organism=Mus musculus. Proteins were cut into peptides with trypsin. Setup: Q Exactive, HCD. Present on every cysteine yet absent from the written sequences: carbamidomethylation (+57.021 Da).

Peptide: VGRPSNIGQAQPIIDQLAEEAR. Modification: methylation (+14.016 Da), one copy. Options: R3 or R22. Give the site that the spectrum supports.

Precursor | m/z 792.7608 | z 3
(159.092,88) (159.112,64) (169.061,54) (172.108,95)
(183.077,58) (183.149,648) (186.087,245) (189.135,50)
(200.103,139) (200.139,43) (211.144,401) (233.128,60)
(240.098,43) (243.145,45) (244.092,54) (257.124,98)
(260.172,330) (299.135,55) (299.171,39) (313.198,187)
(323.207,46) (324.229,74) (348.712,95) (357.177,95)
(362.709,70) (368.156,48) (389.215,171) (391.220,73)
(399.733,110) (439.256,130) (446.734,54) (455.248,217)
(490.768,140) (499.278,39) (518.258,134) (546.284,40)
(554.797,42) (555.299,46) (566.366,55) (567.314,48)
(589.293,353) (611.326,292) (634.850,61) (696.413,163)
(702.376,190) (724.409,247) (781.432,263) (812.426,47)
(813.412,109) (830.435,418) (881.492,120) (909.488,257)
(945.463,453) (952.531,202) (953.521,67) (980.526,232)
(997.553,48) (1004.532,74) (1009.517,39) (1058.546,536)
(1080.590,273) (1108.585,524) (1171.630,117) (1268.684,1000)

The modification must be on R22, not on R3, to fit y9+ at 1058.546, b11+ at 1108.585 and y11+ at 1268.684. Modification site R22, peptide VGRPSNIGQAQPIIDQLAEEAR(me).

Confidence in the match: 90%
Marked peaks:
y1-NH3+: 172.108
internal PI-CO: 183.149
internal GQ: 186.087
y1+: 189.135
internal QA: 200.103
internal PI: 211.144
y2-NH3+: 243.145
internal DQ: 244.092
internal GQA: 257.124
y2+: 260.172
internal PSN: 299.135
internal IGQ: 299.171
b3+: 313.198
internal PII: 324.229
internal IDQ: 357.177
b7++: 362.709
y3+: 389.215
b8++: 391.220
internal PIID: 439.256
b9-NH3++: 446.734
b9++: 455.248
b10++: 490.768
y4+: 518.258
b11-NH3++: 546.284
b11++: 554.797
b11++ isotope: 555.299
internal PIIDQ: 567.314
y5+: 589.293
b6+: 611.326
y11++: 634.850
a7+: 696.413
y6+: 702.376
b7+: 724.409
b8+: 781.432
y7-H2O+: 812.426
y7-NH3+: 813.412
y7+: 830.435
a9+: 881.492
b9+: 909.488
y8+: 945.463
a10+: 952.531
b10+: 980.526
y9+: 1058.546
a11+: 1080.590
b11+: 1108.585
y10+: 1171.630
y11+: 1268.684